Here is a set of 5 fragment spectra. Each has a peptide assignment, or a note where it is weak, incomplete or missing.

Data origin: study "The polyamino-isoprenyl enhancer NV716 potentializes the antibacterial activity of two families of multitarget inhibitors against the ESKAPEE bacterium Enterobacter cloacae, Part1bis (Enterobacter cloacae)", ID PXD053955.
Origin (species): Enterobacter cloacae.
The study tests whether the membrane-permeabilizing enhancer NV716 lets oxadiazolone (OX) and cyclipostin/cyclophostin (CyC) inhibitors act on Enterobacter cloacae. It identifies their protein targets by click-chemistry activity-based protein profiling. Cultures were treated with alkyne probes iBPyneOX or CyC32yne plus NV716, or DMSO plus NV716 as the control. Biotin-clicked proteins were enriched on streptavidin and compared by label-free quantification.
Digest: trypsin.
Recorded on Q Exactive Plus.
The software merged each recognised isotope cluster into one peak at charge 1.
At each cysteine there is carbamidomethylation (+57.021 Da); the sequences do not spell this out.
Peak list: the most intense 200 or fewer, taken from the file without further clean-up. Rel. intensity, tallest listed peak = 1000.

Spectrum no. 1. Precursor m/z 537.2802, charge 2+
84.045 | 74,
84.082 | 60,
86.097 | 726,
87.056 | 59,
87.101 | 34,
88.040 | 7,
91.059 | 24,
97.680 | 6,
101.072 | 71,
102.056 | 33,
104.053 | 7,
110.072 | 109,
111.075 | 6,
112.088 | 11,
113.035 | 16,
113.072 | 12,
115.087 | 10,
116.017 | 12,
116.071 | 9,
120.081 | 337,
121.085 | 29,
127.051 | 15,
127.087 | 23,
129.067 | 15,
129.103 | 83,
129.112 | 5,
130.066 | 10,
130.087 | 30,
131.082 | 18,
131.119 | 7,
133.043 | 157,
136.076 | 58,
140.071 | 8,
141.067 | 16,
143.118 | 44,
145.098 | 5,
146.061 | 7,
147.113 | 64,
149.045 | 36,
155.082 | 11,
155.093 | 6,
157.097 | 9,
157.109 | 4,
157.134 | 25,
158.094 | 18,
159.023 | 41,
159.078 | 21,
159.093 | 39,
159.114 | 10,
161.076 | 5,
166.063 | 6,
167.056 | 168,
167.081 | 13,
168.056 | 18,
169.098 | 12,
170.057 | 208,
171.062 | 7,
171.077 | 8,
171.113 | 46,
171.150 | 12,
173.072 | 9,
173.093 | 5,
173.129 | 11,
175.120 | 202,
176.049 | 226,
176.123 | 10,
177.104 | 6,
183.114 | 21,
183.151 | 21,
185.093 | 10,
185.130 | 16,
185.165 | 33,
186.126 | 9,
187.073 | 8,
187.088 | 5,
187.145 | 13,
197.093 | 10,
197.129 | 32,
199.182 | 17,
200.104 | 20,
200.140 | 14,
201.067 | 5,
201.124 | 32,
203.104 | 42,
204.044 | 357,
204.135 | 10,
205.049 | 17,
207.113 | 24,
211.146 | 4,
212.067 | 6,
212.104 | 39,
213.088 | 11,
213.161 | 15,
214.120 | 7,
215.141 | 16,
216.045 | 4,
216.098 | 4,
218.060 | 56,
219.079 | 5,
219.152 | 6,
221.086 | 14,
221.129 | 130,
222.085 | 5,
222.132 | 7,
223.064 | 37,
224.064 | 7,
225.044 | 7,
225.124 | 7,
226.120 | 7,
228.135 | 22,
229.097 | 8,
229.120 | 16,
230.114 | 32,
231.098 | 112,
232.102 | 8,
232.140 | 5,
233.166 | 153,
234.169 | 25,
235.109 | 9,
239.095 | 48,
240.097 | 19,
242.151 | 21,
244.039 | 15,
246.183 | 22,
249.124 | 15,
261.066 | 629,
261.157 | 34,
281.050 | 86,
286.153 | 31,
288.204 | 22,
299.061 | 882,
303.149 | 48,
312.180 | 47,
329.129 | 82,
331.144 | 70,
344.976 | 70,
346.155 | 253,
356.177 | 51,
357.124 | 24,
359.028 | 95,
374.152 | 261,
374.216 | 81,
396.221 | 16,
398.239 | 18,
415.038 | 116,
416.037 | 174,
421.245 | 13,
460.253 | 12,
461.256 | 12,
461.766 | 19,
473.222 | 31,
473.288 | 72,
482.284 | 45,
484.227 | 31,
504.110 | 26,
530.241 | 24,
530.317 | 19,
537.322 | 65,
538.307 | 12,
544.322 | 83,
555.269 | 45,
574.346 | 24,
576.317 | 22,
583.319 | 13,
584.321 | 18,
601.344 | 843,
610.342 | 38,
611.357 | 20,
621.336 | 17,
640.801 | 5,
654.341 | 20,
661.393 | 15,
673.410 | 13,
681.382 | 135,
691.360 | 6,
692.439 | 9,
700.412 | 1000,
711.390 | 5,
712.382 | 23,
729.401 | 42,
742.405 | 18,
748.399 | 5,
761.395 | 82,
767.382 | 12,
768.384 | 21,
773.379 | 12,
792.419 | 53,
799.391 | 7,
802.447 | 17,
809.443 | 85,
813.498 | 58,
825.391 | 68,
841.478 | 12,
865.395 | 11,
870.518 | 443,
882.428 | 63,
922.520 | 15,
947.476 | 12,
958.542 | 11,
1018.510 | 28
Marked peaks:
175.12,y1 +R
374.22,y3 +AQ
473.29,y4 +V
544.32,y5 +A
601.34,y6 +G
700.41,y7 +V
813.50,y8 +I
870.52,y9 +G
204.04,b1 +(+43.01)-C
261.07,b2 +G
374.15,b3 +I
473.22,b4 +V
530.24,b5 +G
157.11,y1-H2O
158.09,y1-NH3
286.15,y2-NH3
584.32,y6-NH3
176.05,a1
346.16,a3
129.07,GA internal
129.10,VG-CO internal
143.12,GI-CO internal
157.10,VG internal
171.11,GI internal
185.17,IV-CO internal
200.10,AQ internal
213.16,IV internal
228.14,VGA internal
242.15,AVA internal
84.05,imm. Q-NH3
86.10,imm. L/I
101.07,imm. Q
112.09,imm. R-NH3
133.04,imm. C(cam)
87.10,imm. L/I isotope
176.12,y1 isotope
205.05,b1 isotope
Candidates: {"(+43.01)-CGIVGAVAQR": 0.90}
Chemical formula: C43H76N16O14S | Matched intensity: 51% | Bond coverage: 8 of 9 | Measured neutral mass: 1072.546 Da

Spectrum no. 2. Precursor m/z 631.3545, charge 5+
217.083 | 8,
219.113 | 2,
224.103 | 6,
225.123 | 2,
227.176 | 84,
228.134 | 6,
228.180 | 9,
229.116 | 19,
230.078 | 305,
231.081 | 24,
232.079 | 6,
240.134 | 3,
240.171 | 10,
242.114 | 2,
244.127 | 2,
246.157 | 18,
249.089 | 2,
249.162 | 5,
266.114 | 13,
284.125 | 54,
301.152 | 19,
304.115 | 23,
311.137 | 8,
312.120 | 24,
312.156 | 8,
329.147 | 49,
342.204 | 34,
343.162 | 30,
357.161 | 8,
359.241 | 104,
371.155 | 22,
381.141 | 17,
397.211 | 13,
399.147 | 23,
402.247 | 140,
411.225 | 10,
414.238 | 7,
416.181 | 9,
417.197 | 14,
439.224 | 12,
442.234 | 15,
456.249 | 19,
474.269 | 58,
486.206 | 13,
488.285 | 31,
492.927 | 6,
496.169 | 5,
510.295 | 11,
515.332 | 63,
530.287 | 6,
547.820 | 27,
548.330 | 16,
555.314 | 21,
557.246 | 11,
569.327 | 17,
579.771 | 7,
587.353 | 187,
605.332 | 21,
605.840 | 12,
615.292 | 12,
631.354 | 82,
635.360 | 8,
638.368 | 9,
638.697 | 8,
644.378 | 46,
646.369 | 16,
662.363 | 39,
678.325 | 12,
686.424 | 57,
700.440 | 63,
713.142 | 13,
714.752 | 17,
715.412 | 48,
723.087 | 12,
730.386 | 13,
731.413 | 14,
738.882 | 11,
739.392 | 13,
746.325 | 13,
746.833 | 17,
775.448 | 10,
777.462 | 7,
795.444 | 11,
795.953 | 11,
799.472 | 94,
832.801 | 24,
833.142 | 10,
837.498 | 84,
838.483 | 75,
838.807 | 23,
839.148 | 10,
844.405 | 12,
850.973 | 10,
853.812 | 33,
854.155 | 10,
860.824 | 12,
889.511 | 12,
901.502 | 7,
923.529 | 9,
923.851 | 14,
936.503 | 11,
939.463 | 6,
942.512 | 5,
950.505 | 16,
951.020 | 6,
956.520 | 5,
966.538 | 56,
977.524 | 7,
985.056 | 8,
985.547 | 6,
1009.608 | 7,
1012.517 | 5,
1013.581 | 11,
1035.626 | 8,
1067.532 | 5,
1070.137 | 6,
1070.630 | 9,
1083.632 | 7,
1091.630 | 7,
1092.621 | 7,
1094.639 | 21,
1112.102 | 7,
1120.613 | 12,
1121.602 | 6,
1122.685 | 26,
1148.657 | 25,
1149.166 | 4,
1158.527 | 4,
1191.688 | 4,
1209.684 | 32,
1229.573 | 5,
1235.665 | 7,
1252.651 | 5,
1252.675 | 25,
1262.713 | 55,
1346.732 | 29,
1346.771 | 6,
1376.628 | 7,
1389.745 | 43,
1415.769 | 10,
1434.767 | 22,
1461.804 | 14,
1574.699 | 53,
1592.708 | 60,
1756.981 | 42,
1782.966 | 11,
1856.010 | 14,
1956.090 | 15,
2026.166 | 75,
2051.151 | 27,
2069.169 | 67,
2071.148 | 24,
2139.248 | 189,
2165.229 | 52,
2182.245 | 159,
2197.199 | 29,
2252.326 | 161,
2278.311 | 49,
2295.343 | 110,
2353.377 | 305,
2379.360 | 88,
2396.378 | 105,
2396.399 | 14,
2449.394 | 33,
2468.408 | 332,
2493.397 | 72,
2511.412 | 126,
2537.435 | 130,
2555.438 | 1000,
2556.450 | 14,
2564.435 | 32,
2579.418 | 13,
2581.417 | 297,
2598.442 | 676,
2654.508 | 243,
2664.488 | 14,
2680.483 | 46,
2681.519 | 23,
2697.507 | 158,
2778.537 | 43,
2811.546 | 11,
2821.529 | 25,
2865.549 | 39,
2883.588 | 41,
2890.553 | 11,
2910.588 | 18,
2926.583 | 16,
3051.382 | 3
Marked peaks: no ion series assigned
Candidates: none found
Measured neutral mass: 3151.736 Da

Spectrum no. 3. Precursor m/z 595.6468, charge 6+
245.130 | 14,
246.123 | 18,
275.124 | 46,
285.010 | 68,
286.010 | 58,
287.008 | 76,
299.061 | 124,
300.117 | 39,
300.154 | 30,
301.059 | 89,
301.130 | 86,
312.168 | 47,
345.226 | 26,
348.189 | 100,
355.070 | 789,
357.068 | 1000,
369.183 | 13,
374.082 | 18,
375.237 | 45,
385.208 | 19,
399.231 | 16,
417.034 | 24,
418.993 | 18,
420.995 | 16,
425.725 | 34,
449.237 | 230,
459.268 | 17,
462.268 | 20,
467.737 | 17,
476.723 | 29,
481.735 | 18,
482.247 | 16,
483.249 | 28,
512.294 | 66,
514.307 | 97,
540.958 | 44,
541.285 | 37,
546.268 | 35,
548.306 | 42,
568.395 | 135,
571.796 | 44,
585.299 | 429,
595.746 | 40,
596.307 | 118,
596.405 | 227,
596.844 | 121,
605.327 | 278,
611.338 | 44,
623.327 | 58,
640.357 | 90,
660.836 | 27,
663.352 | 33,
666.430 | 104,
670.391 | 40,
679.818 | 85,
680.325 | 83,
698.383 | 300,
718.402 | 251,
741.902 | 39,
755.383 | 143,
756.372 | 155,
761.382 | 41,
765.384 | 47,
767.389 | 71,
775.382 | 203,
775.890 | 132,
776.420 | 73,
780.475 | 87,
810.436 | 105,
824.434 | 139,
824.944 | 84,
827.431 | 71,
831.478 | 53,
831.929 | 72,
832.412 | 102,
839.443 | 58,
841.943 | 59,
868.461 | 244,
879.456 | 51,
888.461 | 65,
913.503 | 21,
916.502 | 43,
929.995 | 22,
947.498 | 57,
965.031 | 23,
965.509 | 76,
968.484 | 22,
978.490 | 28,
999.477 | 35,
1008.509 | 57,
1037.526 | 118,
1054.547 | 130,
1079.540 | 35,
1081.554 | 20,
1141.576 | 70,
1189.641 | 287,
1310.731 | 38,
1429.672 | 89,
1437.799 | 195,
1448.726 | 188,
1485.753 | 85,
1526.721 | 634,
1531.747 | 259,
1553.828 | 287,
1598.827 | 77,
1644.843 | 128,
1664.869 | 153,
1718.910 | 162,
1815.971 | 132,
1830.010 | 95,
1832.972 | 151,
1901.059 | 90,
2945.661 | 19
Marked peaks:
375.24,y3 +SLR
512.29,y4 +H
640.36,y5 +Q
755.38,y6 +D
868.46,y7 +L
1054.55,y8 +W
1141.58,y9 +S
679.82,y11^2+ +GC
1429.67,y12 +A
1526.72,y13 +P
385.21,b4
968.48,b9
1081.55,b10 +L
541.29,b10^2+
916.50,b16^2+
611.34,b16^3+
965.03,b17^2+ +P
623.33,y5-NH3
312.17,y5-NH3^2+
425.73,y7-H2O^2+
1037.53,y8-NH3
680.33,y11^2+ isotope
Candidates: {"LAAEPDRNTLLLLHHHPLPAGCSWLDQHSLR picked at isotope +1": 0.99}
Chemical formula: C158H247N49O44S | Matched intensity: 18% | Bond coverage: 15 of 30 | Organism: Enterobacter cloacae | Measured neutral mass: 3567.837 Da (M+1 peak)

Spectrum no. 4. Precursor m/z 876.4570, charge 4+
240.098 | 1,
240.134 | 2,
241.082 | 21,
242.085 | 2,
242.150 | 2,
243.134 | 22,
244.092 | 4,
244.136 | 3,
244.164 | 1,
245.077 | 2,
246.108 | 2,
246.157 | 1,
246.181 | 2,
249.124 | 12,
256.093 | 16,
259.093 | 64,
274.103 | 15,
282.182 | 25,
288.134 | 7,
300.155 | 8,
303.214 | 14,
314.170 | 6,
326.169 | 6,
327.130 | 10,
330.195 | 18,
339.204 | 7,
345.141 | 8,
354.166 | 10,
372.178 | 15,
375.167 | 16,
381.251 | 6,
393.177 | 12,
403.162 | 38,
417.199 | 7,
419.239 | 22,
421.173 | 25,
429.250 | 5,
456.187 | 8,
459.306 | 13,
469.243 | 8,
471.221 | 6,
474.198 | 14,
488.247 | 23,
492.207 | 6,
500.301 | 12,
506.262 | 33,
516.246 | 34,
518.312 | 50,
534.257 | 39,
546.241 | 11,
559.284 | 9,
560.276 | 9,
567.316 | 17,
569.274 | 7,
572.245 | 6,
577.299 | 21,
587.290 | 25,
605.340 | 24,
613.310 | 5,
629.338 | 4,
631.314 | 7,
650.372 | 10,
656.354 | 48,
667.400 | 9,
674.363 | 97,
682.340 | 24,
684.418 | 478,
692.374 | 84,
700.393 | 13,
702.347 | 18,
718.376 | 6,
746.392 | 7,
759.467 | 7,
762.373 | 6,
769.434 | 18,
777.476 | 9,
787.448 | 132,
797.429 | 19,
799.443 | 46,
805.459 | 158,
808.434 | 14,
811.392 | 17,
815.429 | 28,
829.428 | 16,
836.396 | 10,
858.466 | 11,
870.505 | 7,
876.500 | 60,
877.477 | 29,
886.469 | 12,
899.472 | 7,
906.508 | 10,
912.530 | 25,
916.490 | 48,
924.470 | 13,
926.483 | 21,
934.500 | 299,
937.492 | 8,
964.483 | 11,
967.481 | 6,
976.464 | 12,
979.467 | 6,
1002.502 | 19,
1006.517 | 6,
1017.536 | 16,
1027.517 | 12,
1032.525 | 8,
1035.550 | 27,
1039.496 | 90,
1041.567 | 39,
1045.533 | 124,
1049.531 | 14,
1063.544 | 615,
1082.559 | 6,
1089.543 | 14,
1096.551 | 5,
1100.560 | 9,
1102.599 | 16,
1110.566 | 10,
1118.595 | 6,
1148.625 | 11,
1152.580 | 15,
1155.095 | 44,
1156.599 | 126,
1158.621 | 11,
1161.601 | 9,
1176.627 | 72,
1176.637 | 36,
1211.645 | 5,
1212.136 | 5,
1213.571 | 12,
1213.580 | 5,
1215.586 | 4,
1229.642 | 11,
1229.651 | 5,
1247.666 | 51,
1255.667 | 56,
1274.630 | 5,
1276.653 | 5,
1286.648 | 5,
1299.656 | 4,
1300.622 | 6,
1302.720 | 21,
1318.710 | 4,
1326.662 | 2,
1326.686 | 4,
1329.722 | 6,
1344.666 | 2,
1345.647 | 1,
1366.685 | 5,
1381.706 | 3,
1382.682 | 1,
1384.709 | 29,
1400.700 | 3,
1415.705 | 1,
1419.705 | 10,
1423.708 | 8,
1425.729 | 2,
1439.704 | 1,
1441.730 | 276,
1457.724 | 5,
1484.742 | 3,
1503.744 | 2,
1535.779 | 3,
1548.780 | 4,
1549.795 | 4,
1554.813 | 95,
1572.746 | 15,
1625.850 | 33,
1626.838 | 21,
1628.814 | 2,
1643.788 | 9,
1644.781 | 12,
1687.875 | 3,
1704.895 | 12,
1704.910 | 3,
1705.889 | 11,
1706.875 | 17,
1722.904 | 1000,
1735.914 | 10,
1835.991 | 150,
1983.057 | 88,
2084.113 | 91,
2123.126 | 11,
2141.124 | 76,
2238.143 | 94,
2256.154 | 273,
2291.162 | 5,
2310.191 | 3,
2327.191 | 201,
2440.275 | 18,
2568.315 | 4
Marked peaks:
303.21,y2 +KR
459.31,y4 +GV
684.42,y6 +PQ
799.44,y7 +D
912.53,y8 +L
1041.57,y9 +E
1156.60,y10 +D
1255.67,y11 +V
1384.71,y12 +E
1441.73,y13 +G
1554.81,y14 +I
1625.85,y15 +A
1722.90,y16 +P
1835.99,y17 +L
1983.06,y18 +F
2084.11,y19 +T
2141.12,y20 +G
2256.15,y21 +N(+0.98)
2327.19,y22 +A
2440.28,y23 +L
419.24,b4
518.31,b5 +V
605.34,b6 +S
692.37,b7 +S
805.46,b8 +L
934.50,b9 +E
1063.54,b10 +E
1176.63,b11 +L
1247.67,b12 +A
1419.71,b14 +N(+0.98)G
1423.71,y13-H2O
1704.90,y16-H2O
2123.13,y20-H2O
2238.14,y21-H2O
1155.10,y22-H2O^2+
1211.65,y23-H2O^2+
1276.65,y24-NH3^2+
1484.74,y28-NH3^2+
330.20,b3-H2O
500.30,b5-H2O
674.36,b7-H2O
787.45,b8-H2O
916.49,b9-H2O
1045.53,b10-H2O
1158.62,b11-H2O
1229.65,b12-H2O
1503.74,b15-NH3
906.51,a9
1035.55,a10
241.08,EE-H2O internal
242.15,AIG internal
243.13,LE internal
244.09,AN(+0.98)G internal
245.08,DE internal
249.12,TF internal
256.09,N(+0.98)GT-H2O internal
259.09,EE internal
274.10,N(+0.98)GT internal
282.18,PLA internal
300.16,LAN(+0.98) internal
314.17,ELA internal
326.17,LDP internal
339.20,PAIG internal
345.14,AN(+0.98)GT internal
354.17,LEE-H2O internal
372.18,LEE internal
381.25,PLAV internal
417.20,SSLE internal
421.17,N(+0.98)GTF internal
429.25,FLPA internal
567.32,PAIGEV internal
242.09,EE-H2O internal isotope
244.14,LE internal isotope
1212.14,y23-H2O^2+ isotope
1705.89,y16-H2O isotope
Candidates: {"HPLAVSSLEELAN(+0.98)GTFLPAIGEVDELDPQGVKR": 0.90}
Chemical formula: C155H248N40O52 | Matched intensity: 80% | Bond coverage: 26 of 32 | Organism: Enterobacter cloacae | Measured neutral mass: 3501.799 Da

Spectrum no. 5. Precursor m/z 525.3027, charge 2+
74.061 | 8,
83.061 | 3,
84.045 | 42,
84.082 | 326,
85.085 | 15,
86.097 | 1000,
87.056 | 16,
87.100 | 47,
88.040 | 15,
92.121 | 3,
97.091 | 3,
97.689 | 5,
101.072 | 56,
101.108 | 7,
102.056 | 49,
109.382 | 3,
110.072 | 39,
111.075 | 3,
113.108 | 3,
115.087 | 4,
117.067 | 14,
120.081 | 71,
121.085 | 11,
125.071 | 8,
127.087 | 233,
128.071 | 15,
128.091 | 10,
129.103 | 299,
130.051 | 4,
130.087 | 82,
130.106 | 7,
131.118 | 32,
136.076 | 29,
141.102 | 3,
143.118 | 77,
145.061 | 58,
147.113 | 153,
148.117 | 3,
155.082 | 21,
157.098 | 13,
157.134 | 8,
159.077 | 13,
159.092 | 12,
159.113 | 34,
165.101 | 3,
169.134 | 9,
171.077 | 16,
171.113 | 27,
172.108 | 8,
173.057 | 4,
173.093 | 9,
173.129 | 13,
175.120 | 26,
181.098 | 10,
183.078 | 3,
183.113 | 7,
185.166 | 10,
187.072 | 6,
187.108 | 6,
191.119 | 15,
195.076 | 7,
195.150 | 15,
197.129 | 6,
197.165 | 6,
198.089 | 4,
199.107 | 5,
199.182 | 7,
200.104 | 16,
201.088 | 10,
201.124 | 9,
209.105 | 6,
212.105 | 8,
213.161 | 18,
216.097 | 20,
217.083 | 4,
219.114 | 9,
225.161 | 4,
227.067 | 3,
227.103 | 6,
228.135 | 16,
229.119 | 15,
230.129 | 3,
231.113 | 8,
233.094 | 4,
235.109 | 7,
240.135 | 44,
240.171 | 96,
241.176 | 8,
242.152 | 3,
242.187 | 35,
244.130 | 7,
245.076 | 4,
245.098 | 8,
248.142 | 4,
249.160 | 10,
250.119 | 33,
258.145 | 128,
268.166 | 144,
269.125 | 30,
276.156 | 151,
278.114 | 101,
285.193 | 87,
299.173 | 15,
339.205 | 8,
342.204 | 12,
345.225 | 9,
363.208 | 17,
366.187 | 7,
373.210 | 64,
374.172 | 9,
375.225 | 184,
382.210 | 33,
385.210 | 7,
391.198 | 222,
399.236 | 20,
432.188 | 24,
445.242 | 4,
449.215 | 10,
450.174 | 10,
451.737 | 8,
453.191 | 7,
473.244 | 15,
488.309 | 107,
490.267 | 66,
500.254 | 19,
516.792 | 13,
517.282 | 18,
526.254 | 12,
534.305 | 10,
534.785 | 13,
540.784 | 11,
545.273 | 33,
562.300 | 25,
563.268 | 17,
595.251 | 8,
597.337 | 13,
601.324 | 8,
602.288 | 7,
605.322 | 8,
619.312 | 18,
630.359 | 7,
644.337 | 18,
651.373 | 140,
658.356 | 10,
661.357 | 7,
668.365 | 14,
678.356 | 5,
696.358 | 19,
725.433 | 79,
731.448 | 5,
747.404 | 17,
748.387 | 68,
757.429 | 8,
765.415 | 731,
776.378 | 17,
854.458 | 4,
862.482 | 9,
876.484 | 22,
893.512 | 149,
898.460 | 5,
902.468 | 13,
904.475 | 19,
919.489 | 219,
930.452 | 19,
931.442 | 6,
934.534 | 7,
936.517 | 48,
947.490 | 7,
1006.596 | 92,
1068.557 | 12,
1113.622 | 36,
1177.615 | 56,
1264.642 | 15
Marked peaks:
147.11,y1 +K
276.16,y2 +E
375.23,y3 +V
488.31,y4 +L
651.37,y5 +Y
765.42,y6 +N
936.52,y7 +K(+43.01)
285.19,b2 +LK(+43.01)
399.24,b3 +N
562.30,b4 +Y
129.10,y1-H2O
130.09,y1-NH3
258.15,y2-H2O
747.40,y6-H2O
748.39,y6-NH3
919.49,y7-NH3
268.17,b2-NH3
382.21,b3-NH3
545.27,b4-NH3
658.36,b5-NH3
757.43,b6-NH3
534.31,a4
516.79,parent-NH3^2+
185.17,LV-CO internal
201.12,VE-CO internal
213.16,LV internal
229.12,VE internal
250.12,NY-CO internal
278.11,NY internal
342.20,LVE internal
391.20,NYL internal
449.22,K(+43.01)NY internal
490.27,NYLV internal
84.05,imm. E-H2O
84.08,imm. K-NH3
86.10,imm. L/I
87.06,imm. N
101.11,imm. K
102.06,imm. E
136.08,imm. Y
85.09,imm. K-NH3 isotope
87.10,imm. L/I isotope
130.11,y1-H2O isotope
148.12,y1 isotope
Candidates: {"LK(+43.01)NYLVEK": 0.65, "(+43.01)-LKNYLVEK": 0.20, "something unlisted": 0.15}
Measured neutral mass: 1048.591 Da